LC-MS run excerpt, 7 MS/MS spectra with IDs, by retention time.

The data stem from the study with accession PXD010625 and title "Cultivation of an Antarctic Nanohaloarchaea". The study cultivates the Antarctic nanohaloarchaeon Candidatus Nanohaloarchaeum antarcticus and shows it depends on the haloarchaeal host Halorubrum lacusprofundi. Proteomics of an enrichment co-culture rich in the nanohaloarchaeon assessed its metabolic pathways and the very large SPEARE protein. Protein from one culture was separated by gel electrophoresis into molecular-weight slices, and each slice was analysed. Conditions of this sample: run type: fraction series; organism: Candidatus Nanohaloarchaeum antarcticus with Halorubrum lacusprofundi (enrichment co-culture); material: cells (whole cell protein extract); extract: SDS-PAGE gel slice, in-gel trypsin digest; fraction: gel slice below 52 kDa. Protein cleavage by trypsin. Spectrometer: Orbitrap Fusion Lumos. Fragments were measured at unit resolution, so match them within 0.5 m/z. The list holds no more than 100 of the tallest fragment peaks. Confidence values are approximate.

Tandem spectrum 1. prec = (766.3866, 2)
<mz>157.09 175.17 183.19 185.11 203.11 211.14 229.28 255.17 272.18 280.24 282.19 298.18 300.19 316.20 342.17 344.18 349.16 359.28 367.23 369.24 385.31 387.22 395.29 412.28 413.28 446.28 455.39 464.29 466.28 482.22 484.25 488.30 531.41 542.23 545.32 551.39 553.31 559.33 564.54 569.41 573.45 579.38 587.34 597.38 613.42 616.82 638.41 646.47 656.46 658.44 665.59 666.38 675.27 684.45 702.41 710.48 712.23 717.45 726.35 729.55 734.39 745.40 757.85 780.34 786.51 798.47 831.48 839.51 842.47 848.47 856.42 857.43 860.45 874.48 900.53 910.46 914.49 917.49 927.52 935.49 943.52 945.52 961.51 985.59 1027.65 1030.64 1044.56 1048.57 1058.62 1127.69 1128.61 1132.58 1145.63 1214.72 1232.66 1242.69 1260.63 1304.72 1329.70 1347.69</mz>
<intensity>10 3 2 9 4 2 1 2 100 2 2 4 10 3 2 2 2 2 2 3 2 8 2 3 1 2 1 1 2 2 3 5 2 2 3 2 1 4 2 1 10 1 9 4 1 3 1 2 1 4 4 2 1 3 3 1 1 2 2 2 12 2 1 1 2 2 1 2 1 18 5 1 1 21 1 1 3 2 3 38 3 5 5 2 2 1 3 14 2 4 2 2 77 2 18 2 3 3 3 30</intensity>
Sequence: ALDSPLSNFVTDPR
Confidence: highly likely, 90%
Alternative assignments: none in contention
Peaks accounted for: 157.09 (y1-H2O or a2) | 175.17 (y1) | 185.11 (b2) | 272.18 (y2 or a3) | 282.19 (b3-H2O) | 300.19 (b3) | 387.22 (b4 or y3) | 484.25 (b5) | 488.30 (y4) | 573.45 (y10++) | 587.34 (y5) | 597.38 (b6) | 616.82 (y11++) | 684.45 (b7) | 734.39 (y6) | 848.47 (y7) | 927.52 (b9-H2O) | 935.49 (y8) | 945.52 (b9) | 1044.56 (b10) | 1048.57 (y9) | 1145.63 (y10) | 1232.66 (y11) | 1242.69 (b12-H2O) | 1260.63 (b12) | 1347.69 (y12)

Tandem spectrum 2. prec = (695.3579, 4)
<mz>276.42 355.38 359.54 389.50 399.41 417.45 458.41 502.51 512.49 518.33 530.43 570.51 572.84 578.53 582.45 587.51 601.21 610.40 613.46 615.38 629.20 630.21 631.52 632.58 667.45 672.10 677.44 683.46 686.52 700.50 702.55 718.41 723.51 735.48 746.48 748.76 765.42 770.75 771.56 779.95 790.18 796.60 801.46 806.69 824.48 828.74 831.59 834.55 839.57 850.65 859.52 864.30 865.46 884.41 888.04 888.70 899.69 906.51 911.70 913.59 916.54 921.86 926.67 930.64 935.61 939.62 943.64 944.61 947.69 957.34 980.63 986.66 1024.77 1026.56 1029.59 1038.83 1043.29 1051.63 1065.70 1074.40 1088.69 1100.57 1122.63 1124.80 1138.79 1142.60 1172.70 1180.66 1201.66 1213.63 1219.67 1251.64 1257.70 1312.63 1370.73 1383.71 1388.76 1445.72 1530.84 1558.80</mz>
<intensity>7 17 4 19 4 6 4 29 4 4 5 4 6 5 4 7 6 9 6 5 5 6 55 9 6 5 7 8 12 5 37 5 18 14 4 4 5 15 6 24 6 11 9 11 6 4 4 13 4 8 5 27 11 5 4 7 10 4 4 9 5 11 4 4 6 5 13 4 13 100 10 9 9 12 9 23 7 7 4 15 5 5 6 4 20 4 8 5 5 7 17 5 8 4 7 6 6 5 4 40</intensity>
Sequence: STIDIAVLDHDAHGIPAADYAEILTR as its M+1 isotope
Confidence: almost certain, 99%
Alternative assignments: none in contention
Peaks accounted for: 276.42 (y2) | 389.50 (y3) | 399.41 (b4-H2O) | 417.45 (b4) | 502.51 (y4) | 512.49 (b5-H2O) | 530.43 (b5) | 610.40 (y11++) | 613.46 (y5-H2O) | 631.52 (y5) | 632.58 (y5 isotope) | 700.50 (b7) | 702.55 (y6) | 723.51 (b14++) | 779.95 (b15++) | 828.74 (b16++) | 899.69 (b18++) | 957.34 (b19++) | 980.63 (y8) | 1029.59 (b20-H2O++) | 1038.83 (b20++) | 1051.63 (y9) | 1065.70 (b10) | 1074.40 (b21++) | 1122.63 (y10) | 1124.80 (y21++) | 1138.79 (b22++) | 1180.66 (b11) | 1219.67 (y11) | 1388.76 (b13) | 1445.72 (b14) | 1558.80 (b15)

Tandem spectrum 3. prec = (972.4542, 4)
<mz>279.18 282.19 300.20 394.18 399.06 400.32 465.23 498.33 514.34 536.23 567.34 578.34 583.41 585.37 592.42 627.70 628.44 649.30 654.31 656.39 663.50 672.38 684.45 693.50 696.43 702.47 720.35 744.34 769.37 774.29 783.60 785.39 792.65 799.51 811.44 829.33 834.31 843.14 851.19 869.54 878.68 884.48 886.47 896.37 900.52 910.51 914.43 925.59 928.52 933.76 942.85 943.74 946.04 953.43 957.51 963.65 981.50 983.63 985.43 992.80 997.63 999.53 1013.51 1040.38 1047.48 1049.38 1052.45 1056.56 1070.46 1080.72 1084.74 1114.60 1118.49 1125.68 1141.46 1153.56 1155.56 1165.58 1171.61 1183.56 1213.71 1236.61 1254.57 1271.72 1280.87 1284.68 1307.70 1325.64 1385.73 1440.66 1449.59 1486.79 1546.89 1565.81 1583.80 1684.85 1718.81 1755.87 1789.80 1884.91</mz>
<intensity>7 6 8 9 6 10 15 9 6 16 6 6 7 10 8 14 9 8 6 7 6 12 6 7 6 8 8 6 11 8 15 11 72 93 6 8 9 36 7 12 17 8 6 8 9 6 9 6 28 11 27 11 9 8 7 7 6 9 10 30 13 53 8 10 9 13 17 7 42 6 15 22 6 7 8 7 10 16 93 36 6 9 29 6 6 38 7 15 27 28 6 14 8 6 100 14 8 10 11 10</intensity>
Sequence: GIVGDDDPDDALAADYDALVEATPTTLGDAEPGFSHVR as its M+1 isotope
Confidence: almost certain, 99%
Alternative assignments: none in contention
Peaks accounted for: 279.18 (b6++) | 394.18 (y3-NH3) | 400.32 (y7++) | 498.33 (y4) | 592.42 (b12++) | 654.31 (b7-H2O) | 672.38 (b7) | 684.45 (y6-H2O) | 693.50 (y13++) | 702.47 (y6) | 769.37 (b8) | 792.65 (y15++) | 799.51 (y7) | 843.14 (y16++) | 878.68 (y17++) | 884.48 (b9) | 910.51 (y8-H2O) | 928.52 (y8) | 983.63 (y19-H2O++) | 992.80 (y19++) | 999.53 (y9) | 1049.38 (y20++) | 1052.45 (b11-H2O) | 1070.46 (b11) | 1084.74 (y21++) | 1114.60 (y10) | 1153.56 (y11-H2O) | 1155.56 (a12) | 1165.58 (b12-H2O) | 1171.61 (y11) | 1183.56 (b12) | 1236.61 (b13-H2O) | 1254.57 (b13) | 1284.68 (y12) | 1325.64 (b14) | 1385.73 (y13) | 1440.66 (b15) | 1486.79 (y14) | 1565.81 (y15-H2O) | 1583.80 (y15) | 1684.85 (y16) | 1718.81 (b17) | 1755.87 (y17) | 1789.80 (b18) | 1884.91 (y18)

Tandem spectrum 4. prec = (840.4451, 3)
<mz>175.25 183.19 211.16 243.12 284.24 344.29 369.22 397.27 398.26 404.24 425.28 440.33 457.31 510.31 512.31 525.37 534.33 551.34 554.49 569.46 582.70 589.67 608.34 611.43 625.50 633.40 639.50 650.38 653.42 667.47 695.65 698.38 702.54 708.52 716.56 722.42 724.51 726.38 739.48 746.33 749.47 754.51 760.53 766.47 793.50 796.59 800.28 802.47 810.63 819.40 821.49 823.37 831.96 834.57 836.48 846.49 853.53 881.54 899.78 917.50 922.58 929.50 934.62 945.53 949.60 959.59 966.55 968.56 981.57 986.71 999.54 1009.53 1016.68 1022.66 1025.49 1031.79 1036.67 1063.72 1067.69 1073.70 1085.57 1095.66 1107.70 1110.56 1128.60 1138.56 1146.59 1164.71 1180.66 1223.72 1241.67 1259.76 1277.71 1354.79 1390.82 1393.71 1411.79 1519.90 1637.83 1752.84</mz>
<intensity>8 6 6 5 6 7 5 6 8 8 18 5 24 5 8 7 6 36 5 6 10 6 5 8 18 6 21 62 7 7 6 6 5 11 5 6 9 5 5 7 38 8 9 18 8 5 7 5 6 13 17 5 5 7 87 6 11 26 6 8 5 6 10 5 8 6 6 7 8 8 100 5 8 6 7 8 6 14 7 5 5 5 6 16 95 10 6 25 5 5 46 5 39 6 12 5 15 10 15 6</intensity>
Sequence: SKQIPIVDPEGLLEYSVVFNDR as its M+1 isotope
Confidence: almost certain, 99%
Alternative assignments: none in contention
Peaks accounted for: 175.25 (y1) | 344.29 (b3) | 404.24 (y3) | 440.33 (b4-NH3) | 457.31 (b4) | 534.33 (y4-NH3) | 551.34 (y4) | 582.70 (b11++) | 633.40 (y5-NH3) | 639.50 (b12++ or a6) | 650.38 (y5) | 667.47 (b6) | 749.47 (y6) | 760.53 (b14++) | 766.47 (b7) | 819.40 (y7-NH3 or y14++) | 836.48 (y7) | 853.53 (a8) | 881.54 (b8) | 981.57 (y8-H2O) | 999.54 (y8) | 1031.79 (y18++) | 1107.70 (b10) | 1110.56 (y9-H2O) | 1128.60 (y9) | 1164.71 (b11) | 1223.72 (y10-H2O) | 1241.67 (y10) | 1259.76 (b12-H2O) | 1277.71 (b12) | 1354.79 (y11) | 1390.82 (b13) | 1393.71 (y12-H2O) | 1411.79 (y12) | 1519.90 (b14) | 1637.83 (y14) | 1752.84 (y15)

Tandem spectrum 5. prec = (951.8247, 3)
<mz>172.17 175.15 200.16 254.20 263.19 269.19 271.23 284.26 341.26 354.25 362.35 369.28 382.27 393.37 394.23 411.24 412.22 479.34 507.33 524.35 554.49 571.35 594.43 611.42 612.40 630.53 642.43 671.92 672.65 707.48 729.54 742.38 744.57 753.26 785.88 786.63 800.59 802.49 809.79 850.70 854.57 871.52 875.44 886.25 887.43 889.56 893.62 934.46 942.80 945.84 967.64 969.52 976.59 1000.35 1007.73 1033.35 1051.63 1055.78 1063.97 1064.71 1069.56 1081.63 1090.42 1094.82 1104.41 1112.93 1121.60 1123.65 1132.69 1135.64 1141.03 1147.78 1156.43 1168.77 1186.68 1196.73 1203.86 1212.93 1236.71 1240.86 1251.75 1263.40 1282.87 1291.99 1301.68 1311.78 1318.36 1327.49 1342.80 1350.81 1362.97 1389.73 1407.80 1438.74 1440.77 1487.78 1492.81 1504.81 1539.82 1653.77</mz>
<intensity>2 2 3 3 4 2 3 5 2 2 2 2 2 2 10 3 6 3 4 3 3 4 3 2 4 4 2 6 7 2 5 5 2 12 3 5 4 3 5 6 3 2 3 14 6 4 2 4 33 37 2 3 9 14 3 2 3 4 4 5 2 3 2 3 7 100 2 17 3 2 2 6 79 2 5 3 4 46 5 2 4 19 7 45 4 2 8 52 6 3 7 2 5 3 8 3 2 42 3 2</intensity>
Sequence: QAAGTLSPQDLAELDRWLSASAPGIER as its M+1 isotope
Confidence: almost certain, 99%
Alternative assignments: none in contention
Peaks accounted for: 172.17 (a2) | 175.15 (y1) | 200.16 (b2) | 271.23 (b3) | 411.24 (b5-H2O) | 412.22 (b5-NH3) | 571.35 (y5) | 642.43 (y6) | 785.88 (y14++) | 800.59 (y8) | 854.57 (b9) | 886.25 (y16++) | 942.80 (y17++) | 945.84 (p-H2O+++) | 969.52 (b10) | 1000.35 (y10 or y18++) | 1063.97 (y19++) | 1112.93 (y20++) | 1156.43 (y21++) | 1186.68 (y11) | 1212.93 (y22++) | 1263.40 (y23++) | 1291.99 (y24++) | 1327.49 (y25++) | 1342.80 (y12) | 1440.77 (y13-NH3)

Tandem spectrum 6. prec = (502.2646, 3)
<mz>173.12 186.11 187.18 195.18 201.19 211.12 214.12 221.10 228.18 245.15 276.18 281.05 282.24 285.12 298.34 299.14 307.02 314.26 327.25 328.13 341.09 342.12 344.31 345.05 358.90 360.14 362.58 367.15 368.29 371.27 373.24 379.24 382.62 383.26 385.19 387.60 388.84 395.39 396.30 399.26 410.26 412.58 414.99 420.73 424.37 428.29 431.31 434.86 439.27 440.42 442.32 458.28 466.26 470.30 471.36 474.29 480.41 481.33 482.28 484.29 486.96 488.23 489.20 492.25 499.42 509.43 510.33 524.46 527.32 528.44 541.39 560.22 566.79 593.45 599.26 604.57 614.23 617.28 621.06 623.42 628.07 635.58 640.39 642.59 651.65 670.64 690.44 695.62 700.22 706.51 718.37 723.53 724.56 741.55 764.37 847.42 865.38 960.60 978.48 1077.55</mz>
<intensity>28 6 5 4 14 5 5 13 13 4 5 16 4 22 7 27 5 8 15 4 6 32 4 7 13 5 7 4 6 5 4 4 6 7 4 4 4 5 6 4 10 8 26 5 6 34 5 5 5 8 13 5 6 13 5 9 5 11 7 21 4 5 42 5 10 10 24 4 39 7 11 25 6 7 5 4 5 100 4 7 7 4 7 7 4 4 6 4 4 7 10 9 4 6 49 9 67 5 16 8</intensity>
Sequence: SLLNVITFGAFGHE
Confidence: almost certain, 99%
Alternative assignments: none in contention
Peaks accounted for: 173.12 (a2) | 201.19 (b2) | 285.12 (y2) | 314.26 (b3) | 342.12 (y3) | 410.26 (b4-H2O) | 428.29 (b4) | 489.20 (y4) | 510.33 (b5-NH3) | 527.32 (b5) | 528.44 (b5 isotope) | 560.22 (y5) | 599.26 (y6-H2O) | 617.28 (y6) | 623.42 (b6-NH3) | 640.39 (b6) | 741.55 (b7) | 764.37 (y7) | 847.42 (y8-H2O) | 865.38 (y8) | 978.48 (y9) | 1077.55 (y10)

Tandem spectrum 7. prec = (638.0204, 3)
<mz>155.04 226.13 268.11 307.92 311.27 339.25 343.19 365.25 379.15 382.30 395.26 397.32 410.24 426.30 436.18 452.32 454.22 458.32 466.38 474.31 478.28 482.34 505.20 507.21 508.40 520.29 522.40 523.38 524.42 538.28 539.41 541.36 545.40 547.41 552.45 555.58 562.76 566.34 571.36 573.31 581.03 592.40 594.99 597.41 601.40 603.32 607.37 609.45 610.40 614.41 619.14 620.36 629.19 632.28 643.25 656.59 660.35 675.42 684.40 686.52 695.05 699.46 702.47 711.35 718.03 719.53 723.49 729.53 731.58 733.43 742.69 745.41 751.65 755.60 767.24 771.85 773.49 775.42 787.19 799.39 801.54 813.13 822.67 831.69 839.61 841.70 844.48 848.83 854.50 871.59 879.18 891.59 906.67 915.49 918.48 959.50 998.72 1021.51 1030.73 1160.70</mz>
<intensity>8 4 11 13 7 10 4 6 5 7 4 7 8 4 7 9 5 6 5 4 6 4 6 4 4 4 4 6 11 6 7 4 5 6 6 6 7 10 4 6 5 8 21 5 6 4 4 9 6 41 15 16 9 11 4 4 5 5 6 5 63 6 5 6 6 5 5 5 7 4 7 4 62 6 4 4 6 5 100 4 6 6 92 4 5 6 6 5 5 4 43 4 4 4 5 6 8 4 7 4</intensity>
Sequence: GPLAALLSGFLAADPERGR as its M+1 isotope
Confidence: almost certain, 99%
Alternative assignments: none in contention
Peaks accounted for: 155.04 (b2) | 268.11 (b3) | 307.92 (y5++) | 339.25 (b4) | 410.24 (b5) | 523.38 (b6) | 566.34 (y10++) | 594.99 (y11++) | 614.41 (y5) | 695.05 (y13++) | 711.35 (y6-H2O) | 723.49 (b8) | 751.65 (y14++) | 787.19 (y15++) | 822.67 (y16++) | 879.18 (y17++)